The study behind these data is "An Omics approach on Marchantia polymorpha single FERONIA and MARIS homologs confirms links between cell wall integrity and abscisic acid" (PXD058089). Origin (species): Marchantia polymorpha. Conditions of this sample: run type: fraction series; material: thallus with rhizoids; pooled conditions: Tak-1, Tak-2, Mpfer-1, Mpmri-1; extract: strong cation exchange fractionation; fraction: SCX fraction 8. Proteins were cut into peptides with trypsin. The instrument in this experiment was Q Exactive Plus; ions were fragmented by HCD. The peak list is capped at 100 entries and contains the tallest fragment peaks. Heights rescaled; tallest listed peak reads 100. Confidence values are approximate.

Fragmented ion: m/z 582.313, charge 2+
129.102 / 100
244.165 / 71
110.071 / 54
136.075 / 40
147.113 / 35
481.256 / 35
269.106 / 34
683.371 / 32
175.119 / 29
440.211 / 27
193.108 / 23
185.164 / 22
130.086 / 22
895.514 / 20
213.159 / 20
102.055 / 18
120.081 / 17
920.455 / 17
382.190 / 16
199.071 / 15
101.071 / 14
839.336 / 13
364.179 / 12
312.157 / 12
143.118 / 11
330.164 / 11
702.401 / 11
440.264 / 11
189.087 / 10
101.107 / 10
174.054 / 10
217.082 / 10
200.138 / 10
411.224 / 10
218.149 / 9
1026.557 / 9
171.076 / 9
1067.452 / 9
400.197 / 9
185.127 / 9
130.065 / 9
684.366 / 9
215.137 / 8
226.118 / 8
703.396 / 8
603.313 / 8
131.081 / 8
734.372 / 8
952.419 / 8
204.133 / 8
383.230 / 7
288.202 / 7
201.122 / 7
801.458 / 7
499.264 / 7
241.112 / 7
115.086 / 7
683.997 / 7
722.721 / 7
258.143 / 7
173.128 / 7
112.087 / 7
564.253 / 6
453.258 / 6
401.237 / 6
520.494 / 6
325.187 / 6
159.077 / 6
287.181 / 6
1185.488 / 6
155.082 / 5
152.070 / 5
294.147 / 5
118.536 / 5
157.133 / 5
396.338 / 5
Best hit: HMLVPQVDPK
Certainty: confident
Alternatives: none
PTMs: none; Chemical formula: C52H86N14O14S; Explained intensity: 48%
Annotation: 129.102 is y(1)-H2O, 244.165 is y(2), 110.071 is imm(H), 147.113 is y(1), 481.256 is b(4), 269.106 is b(2), 683.371 is y(6), 440.211 is int PQVD, 130.086 is y(1)-NH3, 895.514 is y(8), 920.455 is b(8), 382.190 is b(3), 101.071 is imm(Q), 364.179 is b(3)-H2O, 312.157 is int VDP, 101.107 is imm(K), 1026.557 is y(9), 241.112 is a(2), 325.187 is int VPQ